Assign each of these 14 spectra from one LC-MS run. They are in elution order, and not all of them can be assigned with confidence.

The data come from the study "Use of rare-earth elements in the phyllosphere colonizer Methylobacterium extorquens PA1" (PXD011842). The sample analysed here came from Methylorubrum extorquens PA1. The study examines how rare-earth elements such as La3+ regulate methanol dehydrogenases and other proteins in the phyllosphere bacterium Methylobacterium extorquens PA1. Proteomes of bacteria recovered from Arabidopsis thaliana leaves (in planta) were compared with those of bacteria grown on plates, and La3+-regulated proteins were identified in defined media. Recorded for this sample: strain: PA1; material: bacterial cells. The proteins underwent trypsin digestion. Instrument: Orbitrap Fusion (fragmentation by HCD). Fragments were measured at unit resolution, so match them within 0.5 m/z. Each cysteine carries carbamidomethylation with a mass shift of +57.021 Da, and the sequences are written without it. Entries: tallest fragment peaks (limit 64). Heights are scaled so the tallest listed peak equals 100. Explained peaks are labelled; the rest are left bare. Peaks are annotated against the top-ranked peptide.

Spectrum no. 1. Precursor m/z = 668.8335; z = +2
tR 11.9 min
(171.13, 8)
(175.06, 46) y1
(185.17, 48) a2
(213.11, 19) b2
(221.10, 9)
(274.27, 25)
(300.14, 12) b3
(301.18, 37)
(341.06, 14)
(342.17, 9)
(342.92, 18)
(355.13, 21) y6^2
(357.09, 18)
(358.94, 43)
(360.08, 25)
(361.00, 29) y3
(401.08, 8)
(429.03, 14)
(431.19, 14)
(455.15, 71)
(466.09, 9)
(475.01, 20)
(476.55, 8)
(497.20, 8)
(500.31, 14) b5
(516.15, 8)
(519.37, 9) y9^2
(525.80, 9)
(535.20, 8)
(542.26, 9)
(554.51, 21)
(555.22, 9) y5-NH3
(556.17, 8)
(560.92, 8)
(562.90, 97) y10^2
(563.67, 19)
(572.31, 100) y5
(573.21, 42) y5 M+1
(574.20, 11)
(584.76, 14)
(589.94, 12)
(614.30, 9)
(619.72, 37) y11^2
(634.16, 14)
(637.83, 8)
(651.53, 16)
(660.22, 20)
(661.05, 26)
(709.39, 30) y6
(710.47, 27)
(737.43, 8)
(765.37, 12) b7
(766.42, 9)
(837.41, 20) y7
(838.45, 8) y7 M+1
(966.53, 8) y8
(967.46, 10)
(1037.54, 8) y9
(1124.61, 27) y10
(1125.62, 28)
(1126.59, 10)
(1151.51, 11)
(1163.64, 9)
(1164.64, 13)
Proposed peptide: VISAEQHPNADR
Match probability: 99%
Lower-ranked matches: none in contention

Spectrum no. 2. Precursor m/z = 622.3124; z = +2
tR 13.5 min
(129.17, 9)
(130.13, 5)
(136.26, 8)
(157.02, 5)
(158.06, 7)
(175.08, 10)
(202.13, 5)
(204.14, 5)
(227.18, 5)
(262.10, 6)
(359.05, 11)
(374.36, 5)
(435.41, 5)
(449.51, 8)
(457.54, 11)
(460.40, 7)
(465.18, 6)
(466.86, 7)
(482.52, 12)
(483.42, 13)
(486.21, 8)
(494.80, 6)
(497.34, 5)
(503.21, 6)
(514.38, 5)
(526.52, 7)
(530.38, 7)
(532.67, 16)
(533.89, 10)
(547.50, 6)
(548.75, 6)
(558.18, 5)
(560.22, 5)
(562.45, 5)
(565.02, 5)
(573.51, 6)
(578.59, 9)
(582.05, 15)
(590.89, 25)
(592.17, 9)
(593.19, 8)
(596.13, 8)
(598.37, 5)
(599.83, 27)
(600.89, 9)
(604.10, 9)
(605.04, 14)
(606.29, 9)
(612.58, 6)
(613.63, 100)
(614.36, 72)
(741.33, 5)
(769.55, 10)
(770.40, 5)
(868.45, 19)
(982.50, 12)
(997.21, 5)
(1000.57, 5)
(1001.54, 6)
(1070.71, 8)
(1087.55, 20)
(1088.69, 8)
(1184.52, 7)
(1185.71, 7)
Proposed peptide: no peptide assigned

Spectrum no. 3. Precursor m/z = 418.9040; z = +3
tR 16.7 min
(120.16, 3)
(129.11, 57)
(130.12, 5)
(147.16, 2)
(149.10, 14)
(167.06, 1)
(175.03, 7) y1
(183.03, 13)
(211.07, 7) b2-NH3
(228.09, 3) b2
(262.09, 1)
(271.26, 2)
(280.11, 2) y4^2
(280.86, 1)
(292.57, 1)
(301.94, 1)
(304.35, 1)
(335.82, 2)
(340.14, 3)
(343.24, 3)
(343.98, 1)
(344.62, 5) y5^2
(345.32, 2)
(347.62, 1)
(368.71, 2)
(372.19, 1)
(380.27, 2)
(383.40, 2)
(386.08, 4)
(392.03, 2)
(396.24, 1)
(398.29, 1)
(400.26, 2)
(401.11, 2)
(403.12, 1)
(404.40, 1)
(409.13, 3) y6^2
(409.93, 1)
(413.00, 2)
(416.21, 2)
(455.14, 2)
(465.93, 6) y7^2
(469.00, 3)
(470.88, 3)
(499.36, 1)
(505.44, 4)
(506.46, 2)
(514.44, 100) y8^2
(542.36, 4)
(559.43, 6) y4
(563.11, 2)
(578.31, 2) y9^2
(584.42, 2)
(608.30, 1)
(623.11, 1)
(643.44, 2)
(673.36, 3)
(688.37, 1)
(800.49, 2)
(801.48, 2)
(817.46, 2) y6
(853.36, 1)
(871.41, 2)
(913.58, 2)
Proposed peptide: VKPLEEPMRR
Match probability: 99%
Lower-ranked matches: none in contention

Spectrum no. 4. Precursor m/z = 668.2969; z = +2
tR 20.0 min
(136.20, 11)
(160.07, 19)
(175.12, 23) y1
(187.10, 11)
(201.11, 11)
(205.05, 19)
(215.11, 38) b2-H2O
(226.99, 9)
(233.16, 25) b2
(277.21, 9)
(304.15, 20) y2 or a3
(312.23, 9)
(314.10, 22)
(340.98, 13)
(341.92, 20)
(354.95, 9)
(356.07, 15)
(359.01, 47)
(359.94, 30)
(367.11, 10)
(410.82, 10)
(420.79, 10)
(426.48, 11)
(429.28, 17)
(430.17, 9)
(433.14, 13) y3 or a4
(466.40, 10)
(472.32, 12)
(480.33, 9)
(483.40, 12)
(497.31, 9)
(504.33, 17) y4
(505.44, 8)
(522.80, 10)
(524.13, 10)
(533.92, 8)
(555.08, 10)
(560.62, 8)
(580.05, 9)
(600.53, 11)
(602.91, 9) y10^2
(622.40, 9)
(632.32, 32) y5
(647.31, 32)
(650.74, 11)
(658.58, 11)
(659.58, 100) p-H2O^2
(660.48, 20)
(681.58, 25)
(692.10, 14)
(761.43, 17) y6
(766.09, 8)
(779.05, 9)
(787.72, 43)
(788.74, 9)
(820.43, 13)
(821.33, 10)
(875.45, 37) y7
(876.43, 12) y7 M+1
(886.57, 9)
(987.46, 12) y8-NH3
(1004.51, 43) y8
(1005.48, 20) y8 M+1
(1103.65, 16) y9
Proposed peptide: MTVENEQAEER
Match probability: 99%
Lower-ranked matches: none in contention

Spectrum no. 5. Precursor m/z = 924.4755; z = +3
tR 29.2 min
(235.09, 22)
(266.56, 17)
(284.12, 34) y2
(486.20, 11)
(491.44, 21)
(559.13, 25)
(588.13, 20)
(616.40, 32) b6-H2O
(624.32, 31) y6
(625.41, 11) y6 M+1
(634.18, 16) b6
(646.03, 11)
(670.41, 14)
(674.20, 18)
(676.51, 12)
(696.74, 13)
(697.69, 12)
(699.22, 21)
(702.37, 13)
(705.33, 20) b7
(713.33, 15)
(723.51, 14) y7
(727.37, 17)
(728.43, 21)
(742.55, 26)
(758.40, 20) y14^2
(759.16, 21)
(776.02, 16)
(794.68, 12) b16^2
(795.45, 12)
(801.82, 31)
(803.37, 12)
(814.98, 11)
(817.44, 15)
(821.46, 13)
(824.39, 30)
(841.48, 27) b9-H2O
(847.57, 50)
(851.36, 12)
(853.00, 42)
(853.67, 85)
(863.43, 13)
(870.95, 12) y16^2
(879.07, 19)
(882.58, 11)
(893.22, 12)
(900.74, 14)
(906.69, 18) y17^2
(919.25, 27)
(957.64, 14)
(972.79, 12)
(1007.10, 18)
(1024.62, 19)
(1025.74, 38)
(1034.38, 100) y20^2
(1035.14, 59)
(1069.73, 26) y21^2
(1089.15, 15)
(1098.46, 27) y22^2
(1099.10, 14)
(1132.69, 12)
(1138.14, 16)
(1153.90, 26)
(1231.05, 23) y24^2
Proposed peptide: TLPHQGAPGTAPQPPHVQPHVPAGDHK
Match probability: 90%
Lower-ranked matches: none in contention

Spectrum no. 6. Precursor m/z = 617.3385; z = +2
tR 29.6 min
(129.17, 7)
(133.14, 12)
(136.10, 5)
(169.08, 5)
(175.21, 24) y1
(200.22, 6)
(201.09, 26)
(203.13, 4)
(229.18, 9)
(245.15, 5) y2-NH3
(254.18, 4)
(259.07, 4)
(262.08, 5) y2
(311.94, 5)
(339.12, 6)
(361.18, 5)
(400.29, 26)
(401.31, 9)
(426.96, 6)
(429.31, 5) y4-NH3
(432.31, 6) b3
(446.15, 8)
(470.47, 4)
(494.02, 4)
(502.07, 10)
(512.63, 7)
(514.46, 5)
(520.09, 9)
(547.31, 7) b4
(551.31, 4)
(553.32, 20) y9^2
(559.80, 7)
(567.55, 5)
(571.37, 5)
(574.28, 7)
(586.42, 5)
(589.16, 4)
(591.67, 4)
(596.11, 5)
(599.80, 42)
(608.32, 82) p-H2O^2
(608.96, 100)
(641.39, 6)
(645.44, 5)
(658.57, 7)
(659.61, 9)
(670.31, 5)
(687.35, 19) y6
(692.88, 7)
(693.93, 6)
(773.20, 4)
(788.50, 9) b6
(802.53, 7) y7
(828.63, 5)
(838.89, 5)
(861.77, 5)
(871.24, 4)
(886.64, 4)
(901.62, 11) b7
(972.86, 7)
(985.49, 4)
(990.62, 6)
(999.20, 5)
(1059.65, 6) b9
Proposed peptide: QFRDQIIASR
Match probability: 99%
Lower-ranked matches: none in contention

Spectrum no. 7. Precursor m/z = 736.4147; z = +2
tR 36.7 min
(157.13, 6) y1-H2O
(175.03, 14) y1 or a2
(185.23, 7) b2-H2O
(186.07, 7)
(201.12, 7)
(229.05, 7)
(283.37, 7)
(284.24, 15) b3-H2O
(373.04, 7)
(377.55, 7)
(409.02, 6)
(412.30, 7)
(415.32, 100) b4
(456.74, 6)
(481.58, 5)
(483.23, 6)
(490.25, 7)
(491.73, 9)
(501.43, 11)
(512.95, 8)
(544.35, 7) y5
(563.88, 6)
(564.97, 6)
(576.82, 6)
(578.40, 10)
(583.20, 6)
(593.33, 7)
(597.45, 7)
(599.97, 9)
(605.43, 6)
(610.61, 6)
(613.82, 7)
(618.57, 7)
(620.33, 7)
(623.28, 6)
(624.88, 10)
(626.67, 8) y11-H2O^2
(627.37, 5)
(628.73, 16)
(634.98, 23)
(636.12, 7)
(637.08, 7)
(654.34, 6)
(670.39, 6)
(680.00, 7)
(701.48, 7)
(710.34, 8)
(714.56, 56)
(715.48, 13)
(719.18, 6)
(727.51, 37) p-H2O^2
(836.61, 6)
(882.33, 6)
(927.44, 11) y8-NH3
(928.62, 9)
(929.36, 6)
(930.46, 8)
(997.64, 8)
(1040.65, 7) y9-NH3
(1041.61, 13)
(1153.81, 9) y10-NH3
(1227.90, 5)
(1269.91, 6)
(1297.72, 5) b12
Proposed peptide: TTVLIDREGQIAR
Match probability: 90%
Lower-ranked matches: none in contention

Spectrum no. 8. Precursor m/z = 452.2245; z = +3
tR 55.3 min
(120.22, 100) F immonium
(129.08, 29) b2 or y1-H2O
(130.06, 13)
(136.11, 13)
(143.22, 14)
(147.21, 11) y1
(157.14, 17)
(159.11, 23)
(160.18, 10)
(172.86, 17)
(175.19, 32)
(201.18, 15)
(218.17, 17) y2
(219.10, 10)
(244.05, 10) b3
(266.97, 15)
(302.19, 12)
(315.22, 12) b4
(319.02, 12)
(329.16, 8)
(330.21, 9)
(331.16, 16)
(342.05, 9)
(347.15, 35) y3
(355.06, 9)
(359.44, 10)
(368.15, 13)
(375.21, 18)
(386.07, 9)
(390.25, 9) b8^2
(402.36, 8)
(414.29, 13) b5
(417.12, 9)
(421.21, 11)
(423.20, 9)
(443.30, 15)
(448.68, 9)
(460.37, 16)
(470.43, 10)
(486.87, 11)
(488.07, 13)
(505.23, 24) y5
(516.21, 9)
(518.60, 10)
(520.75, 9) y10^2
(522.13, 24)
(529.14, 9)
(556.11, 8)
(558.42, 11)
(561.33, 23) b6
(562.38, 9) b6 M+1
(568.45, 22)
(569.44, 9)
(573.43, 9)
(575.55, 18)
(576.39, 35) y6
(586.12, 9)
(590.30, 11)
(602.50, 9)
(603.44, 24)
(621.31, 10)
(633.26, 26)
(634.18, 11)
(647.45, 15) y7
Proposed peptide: AGDAVFFAAGTEAK
Match probability: 99%
Lower-ranked matches: none in contention

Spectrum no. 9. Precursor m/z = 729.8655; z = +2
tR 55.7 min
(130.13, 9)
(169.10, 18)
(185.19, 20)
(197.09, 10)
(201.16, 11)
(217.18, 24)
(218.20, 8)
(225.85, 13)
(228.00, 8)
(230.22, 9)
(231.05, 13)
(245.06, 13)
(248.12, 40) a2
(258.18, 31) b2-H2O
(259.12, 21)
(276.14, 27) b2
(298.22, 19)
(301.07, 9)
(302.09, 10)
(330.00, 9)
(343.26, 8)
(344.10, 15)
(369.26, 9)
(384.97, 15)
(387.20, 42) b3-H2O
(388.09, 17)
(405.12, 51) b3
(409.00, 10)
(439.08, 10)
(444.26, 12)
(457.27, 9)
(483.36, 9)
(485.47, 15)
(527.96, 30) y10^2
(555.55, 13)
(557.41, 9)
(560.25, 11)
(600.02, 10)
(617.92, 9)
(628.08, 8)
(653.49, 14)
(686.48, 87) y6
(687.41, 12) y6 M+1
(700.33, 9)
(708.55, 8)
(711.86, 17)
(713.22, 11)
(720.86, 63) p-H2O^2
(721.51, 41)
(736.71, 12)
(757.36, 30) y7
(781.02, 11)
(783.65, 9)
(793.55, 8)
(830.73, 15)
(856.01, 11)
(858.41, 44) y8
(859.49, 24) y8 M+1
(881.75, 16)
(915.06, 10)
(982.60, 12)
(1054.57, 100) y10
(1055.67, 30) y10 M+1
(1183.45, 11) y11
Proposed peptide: QFEPVTAPGLEDR
Match probability: 90%
Lower-ranked matches: none in contention

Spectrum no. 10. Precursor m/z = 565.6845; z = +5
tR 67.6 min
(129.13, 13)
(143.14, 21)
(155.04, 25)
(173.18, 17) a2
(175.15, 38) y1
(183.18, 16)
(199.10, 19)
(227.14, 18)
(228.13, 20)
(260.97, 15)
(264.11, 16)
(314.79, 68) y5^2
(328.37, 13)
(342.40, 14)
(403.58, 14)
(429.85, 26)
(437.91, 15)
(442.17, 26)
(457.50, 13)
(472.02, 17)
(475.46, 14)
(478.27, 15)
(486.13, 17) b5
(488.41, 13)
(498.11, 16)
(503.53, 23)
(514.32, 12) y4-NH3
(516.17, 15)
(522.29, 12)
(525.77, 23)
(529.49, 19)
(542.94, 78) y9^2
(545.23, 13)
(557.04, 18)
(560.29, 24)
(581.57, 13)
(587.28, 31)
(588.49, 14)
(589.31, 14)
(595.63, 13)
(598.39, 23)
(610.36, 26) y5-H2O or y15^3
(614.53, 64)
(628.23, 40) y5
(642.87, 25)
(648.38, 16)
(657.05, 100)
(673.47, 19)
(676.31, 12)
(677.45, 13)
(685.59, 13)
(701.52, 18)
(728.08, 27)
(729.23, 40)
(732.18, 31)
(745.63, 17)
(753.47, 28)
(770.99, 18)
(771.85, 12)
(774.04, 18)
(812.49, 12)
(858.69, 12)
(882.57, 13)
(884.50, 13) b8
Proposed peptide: EAGLDREILAHFQMEPETEPKLDR
Match probability: 90%
Lower-ranked matches: none in contention

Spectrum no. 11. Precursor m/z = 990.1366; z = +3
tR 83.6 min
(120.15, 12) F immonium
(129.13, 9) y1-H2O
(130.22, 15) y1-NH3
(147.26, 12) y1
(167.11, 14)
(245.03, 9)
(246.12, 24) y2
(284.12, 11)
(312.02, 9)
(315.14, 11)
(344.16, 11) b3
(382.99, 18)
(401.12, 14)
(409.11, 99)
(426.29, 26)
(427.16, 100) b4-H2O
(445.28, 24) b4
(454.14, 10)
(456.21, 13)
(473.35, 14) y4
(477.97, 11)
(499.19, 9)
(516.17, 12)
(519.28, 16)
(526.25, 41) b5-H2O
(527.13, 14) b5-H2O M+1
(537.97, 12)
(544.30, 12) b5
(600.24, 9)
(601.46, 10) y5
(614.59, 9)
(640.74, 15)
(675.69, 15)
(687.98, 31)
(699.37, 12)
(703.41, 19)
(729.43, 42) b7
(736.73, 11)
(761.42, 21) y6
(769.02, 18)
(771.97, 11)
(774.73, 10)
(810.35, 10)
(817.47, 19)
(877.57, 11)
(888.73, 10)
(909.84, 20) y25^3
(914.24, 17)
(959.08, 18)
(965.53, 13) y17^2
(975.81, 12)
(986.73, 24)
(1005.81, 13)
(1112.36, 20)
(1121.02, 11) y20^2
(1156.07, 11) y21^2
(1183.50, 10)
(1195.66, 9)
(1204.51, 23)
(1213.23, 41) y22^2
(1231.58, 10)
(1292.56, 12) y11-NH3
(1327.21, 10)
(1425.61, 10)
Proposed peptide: (-17.03)-QMTTVNAPNVHALAIDGNFDDCQNIVK
Match probability: 90%
Lower-ranked matches: none in contention

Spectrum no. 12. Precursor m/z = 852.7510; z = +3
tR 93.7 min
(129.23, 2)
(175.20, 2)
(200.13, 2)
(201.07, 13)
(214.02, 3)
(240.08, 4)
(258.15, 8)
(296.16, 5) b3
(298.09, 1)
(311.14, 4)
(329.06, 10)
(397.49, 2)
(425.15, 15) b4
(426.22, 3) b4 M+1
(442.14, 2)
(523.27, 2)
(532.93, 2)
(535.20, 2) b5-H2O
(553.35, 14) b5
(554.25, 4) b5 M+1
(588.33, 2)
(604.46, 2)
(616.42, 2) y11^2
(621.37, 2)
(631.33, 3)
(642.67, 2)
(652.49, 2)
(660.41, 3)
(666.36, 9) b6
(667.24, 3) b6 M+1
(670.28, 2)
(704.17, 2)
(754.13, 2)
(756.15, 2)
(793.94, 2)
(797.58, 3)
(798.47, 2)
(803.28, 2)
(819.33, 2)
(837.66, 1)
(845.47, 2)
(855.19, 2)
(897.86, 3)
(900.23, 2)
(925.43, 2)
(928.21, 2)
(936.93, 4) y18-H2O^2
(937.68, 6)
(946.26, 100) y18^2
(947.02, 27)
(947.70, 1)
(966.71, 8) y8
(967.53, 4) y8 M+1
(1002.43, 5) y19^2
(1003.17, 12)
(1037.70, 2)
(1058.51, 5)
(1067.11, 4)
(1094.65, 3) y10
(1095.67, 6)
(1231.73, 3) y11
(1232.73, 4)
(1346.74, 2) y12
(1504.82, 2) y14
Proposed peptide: (-17.03)-QLAEQIPSTTSADHGAPFAEIFSR
Match probability: 99%
Lower-ranked matches: none in contention

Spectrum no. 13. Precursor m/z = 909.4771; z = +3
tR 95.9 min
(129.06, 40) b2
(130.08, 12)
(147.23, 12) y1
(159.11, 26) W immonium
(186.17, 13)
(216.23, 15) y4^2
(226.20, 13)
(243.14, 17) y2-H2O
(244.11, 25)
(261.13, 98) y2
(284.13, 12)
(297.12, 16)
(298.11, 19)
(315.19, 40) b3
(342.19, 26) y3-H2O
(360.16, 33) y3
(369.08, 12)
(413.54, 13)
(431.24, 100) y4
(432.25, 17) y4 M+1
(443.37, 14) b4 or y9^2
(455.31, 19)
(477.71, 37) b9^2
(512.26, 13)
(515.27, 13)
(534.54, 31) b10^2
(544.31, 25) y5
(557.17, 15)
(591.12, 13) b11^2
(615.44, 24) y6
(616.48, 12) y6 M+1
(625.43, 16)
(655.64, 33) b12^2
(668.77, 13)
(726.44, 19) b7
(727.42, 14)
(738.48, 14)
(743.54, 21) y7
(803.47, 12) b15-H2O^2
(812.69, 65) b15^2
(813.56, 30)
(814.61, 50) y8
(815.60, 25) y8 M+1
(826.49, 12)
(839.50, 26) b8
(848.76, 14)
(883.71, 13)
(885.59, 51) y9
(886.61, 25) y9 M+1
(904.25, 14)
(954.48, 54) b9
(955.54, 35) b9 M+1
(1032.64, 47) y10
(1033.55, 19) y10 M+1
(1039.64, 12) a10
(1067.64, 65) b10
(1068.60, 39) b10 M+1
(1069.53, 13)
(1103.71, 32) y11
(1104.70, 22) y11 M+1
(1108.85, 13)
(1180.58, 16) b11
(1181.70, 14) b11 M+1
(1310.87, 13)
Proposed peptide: AGWKPADLDLIEANEAFAAQALAVNK
Match probability: 99%
Lower-ranked matches: none in contention

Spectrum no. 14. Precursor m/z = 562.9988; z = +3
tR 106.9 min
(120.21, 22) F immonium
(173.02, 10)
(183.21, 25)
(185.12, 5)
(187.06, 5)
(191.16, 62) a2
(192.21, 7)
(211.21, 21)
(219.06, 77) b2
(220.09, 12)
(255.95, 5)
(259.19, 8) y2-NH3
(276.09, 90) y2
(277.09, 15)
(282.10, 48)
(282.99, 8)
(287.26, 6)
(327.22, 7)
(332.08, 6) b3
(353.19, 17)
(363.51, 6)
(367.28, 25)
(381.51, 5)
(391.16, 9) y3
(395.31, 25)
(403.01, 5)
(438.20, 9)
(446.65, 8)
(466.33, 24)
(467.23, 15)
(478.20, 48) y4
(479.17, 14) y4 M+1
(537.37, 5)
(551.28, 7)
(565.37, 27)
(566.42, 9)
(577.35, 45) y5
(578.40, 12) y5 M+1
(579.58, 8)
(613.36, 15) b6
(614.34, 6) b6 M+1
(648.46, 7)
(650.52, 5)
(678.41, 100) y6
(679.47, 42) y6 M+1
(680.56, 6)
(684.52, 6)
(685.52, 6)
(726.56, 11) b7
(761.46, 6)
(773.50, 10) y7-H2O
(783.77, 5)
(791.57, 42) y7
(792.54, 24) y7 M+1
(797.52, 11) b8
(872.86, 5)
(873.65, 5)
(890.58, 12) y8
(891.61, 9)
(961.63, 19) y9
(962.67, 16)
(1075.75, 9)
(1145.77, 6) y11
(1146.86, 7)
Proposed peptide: AFIPLAIAVLTVSDTR
Match probability: 99%
Lower-ranked matches: none in contention